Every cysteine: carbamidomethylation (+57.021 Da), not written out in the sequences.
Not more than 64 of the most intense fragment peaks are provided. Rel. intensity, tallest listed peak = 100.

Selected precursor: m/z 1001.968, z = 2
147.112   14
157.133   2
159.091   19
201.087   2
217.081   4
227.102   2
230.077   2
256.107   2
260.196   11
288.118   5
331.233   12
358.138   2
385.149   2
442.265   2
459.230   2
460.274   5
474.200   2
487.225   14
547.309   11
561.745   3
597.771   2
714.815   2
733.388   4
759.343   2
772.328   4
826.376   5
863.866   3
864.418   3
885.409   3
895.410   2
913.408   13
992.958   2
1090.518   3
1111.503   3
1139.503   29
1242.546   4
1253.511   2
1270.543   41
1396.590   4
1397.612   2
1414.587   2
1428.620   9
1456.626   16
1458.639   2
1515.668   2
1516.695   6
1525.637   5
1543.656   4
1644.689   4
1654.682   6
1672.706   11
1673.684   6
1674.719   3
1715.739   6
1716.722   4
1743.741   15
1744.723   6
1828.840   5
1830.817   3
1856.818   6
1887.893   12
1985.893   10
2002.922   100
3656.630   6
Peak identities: 2002.922: parent+ | 1270.543: b12+ | 1139.503: b11+ | 159.091: W immonium | 1456.626: b13+ | 1743.741: b16+ | 147.112: y1+ | 487.225: b4+ | 913.408: b9+ | 331.233: y3+ | 1887.893: y17+ | 1672.706: b15+ | 260.196: y2+ | 547.309: y5+ | 1428.620: a13+ | 1856.818: b17+ | 1516.695: y14+ | 1654.682: b15-H2O+ | 1715.739: a16+ | 288.118: internal SEA | 826.376: b8+ | 460.274: y4+ | 1525.637: b14-H2O+ | 217.081: internal SE | 1242.546: a12+ | 733.388: y6+ | 1543.656: b14+ | 772.328: b14++ | 1111.503: a11+ | 1090.518: y9+ | 885.409: a9+ | 864.418: y7+ | 561.745: b11-NH3++ | 227.102: internal PE | 992.958: parent-H2O++ | 1253.511: b12-NH3+ | 201.087: internal EA | 230.077: b2+ | 442.265: y4-H2O+ | 459.230: a4+ | 474.200: internal WSEA | 1515.668: a14+
Putative peptide: DNTRPGANSPEMWSEAIK
ID confidence: almost certain
Alternative assignments: none
Modified residues: none
Chemical formula: C84H131N25O30S
Intensity explained: 85%
Bonds covered: 12 of 17
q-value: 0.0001
Protein: ATP-dependent RNA helicase DDX1 (Ddx1, Q641Y8)
Protein positions: 473-490
Organism: Rattus norvegicus
Residues the ladder does not order: T3-R4, P5-N8, P10-E11

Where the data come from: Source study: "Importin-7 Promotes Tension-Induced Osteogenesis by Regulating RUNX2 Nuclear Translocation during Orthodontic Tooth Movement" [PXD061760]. Derived from Rattus norvegicus. Sample conditions: material: bone marrow mesenchymal stem cells (lysate); pull-down: IgG control; extract: immunoprecipitate. Protease for the digest: trypsin. The measurements were made on Q Exactive. Fragments with a clear isotope pattern were recalculated as singly charged ions.